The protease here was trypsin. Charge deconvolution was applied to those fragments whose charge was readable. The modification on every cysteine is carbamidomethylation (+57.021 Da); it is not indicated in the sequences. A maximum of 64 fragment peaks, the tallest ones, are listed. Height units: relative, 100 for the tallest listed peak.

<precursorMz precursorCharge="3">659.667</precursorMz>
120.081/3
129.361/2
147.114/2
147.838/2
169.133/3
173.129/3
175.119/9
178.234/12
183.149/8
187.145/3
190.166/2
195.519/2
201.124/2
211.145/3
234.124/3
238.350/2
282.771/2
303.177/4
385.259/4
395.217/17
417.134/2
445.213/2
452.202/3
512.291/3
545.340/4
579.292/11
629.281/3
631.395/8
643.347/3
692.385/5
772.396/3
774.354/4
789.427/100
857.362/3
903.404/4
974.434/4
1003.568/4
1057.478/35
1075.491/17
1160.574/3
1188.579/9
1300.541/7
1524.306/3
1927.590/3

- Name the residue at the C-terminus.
  Arginine (R).

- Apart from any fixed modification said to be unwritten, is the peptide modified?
  Negative.

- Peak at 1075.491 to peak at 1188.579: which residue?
  That is a gap of 113.088, so it matches leucine or isoleucine (L/I) (residue mass 113.084).

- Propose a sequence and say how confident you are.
  - TVMRGDNEATIPLFEQR (99%)

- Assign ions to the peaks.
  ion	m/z
F immonium	120.081
a2	173.129
y1	175.119
internal-IP-CO	183.149
b2	201.124
internal-IP	211.145
y2	303.177
y6^2+	395.217
b8^2+	452.202
y4	579.292
y5	692.385
y6-NH3	772.396
b7	774.354
y6	789.427
b8	903.404
b9	974.434
y8	1003.568
b10-H2O	1057.478
b10	1075.491
a11	1160.574
b11	1188.579